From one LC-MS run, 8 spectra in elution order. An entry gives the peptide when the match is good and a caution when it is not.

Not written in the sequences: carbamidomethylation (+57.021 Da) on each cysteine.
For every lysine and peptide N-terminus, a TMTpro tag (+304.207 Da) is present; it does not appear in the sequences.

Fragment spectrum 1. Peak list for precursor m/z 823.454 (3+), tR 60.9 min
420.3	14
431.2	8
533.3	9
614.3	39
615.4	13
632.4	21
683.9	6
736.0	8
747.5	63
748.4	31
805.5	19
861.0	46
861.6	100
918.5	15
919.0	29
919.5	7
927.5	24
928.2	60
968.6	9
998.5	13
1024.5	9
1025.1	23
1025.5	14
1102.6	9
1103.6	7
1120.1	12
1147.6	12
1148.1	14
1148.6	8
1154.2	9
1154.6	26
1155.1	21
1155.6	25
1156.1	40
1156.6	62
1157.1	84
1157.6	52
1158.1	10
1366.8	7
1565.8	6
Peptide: no reliable match

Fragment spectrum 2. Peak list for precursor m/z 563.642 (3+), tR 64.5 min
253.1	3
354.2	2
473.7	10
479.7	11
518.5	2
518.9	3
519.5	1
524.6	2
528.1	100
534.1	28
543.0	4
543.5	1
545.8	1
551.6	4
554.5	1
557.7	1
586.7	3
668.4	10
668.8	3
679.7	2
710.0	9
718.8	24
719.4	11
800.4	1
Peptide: unidentified

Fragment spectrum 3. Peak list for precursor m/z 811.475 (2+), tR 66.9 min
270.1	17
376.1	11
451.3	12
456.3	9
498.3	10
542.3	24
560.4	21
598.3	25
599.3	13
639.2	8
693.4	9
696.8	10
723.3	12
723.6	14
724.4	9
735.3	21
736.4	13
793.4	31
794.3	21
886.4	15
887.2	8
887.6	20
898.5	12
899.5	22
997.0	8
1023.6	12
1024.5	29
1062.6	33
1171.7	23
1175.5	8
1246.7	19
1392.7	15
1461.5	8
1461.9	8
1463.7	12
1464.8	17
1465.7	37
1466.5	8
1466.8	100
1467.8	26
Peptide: no confident match

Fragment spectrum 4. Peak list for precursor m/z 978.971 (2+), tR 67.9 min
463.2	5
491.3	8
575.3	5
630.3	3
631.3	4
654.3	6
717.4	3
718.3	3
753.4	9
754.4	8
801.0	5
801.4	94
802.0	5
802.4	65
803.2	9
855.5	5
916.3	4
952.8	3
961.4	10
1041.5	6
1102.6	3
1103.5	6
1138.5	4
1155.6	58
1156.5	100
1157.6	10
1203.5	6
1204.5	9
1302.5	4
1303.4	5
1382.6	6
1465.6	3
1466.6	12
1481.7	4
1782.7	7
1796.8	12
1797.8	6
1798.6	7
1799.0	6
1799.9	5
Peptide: WYVTGEDPEVGEDR selected as M+1 (90%)
Fragment annotation: 463.2 = a_1, 491.3 = b_1, 575.3 = y_5, 654.3 = b_2, 753.4 = b_3, 801.4 = y_7, 916.3 = y_8, 1102.6 = y_10, 1138.5 = b_7-NH3, 1155.6 = b_7, 1203.5 = y_11, 1302.5 = y_12, 1465.6 = y_13

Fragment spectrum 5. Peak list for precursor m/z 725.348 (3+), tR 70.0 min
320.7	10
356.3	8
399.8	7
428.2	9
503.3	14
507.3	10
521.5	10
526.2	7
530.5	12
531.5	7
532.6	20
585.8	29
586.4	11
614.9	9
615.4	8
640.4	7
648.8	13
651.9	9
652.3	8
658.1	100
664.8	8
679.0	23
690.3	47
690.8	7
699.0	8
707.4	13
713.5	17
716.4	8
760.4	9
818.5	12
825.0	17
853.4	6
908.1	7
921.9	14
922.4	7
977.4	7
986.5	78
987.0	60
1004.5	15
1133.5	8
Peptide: no confident match

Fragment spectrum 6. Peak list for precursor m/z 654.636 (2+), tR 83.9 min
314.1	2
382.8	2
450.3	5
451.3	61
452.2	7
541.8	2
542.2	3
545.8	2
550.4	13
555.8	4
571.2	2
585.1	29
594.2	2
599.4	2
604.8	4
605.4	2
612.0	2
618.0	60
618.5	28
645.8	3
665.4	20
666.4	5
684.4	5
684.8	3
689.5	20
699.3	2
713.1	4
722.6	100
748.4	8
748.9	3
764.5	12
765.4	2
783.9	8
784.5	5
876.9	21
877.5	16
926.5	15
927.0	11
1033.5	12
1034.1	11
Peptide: unidentified

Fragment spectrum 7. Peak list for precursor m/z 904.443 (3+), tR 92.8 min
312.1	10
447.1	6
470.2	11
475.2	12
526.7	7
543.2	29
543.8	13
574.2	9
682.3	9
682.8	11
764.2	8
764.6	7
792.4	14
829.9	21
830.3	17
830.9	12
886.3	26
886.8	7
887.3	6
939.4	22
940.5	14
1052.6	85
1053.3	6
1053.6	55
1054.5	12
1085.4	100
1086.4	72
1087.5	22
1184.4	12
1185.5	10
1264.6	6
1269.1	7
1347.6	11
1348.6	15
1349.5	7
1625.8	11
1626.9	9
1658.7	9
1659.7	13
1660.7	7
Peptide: unidentified

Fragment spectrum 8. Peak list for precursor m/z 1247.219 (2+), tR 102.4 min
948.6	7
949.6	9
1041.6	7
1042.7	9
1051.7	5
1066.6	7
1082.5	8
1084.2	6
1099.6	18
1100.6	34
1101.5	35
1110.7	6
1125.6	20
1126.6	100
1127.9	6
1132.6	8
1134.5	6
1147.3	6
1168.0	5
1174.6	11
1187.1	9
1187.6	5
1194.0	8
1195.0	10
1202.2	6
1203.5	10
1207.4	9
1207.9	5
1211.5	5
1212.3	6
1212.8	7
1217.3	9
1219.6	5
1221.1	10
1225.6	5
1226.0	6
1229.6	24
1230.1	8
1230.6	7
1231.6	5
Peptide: no peptide assigned

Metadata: Organism(s): Streptomyces formicae. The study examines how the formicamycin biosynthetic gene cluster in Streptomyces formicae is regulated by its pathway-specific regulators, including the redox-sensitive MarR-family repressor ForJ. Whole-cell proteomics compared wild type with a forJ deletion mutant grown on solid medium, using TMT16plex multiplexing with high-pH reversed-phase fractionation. Conditions of this sample: material: whole-cell biomass; medium: SFM agar; time: 5 days growth. The enzyme used for digestion was trypsin. The measurements used Orbitrap Eclipse as the mass spectrometer and CID for fragmentation. Fragment masses are of low resolution, good to about 0.5 m/z.